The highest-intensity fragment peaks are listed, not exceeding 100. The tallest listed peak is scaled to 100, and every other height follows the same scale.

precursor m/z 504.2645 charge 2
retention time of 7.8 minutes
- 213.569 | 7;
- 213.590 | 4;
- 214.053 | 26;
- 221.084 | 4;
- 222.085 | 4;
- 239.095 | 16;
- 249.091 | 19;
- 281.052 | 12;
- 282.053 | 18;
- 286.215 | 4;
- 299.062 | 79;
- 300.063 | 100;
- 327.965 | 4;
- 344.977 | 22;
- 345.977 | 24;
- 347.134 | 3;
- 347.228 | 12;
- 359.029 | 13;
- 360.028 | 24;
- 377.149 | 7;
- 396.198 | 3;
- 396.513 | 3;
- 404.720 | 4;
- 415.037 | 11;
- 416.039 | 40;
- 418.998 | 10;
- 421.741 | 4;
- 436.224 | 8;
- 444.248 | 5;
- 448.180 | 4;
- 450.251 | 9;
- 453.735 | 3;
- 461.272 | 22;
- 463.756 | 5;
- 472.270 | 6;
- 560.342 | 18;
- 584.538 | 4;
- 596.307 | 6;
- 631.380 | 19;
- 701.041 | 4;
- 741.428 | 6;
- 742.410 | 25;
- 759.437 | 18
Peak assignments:
249.091 b2
347.228 y2
377.149 b3
421.741 y7-CH4SO++
444.248 y3-NH3
448.180 b4
453.735 y7++
461.272 y3
560.342 y4
631.380 y5
742.410 y6-NH3
759.437 y6
Candidate sequences:
* TM(ox)QAVNK(lac)K (prob. 0.85)
* none of these (prob. 0.15)
Mods: oxidation on M2 and lactylation on K7; Intensity explained: 25%; Bonds covered: 6 of 7; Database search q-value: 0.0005; Species: Homo sapiens; Neutral mass: 1006.514 Da; Residues the ladder does not order: K7-K8

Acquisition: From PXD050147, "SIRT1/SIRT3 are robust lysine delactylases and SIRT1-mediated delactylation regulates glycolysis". Species of origin: Homo sapiens. Conditions of this sample: strain: HepG2; material: cells; health: hepatoblastoma; genotype: wild type; extract: lysine lactylation peptide enrichment (pan anti-Kla). The peptides come from proteins digested with trypsin. The instrument in this experiment was Q Exactive HF; ions were fragmented by HCD.